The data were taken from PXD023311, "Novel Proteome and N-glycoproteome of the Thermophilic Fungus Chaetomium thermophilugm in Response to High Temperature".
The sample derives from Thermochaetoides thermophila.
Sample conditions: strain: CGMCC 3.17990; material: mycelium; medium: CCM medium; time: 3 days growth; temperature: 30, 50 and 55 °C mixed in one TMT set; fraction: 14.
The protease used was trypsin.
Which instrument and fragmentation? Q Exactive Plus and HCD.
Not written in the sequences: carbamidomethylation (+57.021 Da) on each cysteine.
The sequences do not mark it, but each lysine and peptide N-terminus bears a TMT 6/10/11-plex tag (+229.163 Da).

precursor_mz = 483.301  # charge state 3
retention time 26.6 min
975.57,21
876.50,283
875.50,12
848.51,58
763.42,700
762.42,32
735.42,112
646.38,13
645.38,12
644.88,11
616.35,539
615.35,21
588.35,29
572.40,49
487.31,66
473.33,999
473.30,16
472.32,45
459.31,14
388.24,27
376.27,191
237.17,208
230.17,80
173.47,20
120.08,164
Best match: GTVEFLVPK, probability 0.99
Chemical formula: C63[13C]8H116N12[15N]2O17 | Bonds covered: 7 of 8 | Protein's organism: Chaetomium thermophilum | Residues the ladder does not order: G1-T2
Identified fragments: 376.27 (y1); 473.33 (y2); 237.17 (y2++); 572.40 (y3); 388.24 (b2); 487.31 (b3); 616.35 (b4); 763.42 (b5); 876.50 (b6); 975.57 (b7); 459.31 (a3); 588.35 (a4); 735.42 (a5); 848.51 (a6); 120.08 (imm F); 230.17 (whole tag)